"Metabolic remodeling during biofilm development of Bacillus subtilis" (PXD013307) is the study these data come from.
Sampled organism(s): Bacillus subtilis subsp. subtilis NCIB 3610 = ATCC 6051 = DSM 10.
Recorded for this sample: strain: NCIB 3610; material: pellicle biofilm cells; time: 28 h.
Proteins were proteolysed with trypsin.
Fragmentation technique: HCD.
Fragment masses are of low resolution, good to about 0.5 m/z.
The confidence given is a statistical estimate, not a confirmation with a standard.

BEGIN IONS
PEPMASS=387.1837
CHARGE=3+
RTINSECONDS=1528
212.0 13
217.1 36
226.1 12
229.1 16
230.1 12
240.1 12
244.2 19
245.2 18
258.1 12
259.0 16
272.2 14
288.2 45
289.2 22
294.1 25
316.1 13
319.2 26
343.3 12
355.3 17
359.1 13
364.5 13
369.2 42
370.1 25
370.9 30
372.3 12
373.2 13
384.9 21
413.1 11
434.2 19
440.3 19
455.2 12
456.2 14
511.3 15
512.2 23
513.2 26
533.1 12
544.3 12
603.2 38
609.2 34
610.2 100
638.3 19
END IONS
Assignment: ADDNAEHLFK
Certainty: 80%
Precursor neutral mass: 1158.529 Da
Identified fragments: 294.1: y2, 244.2: b5++, 544.3: y4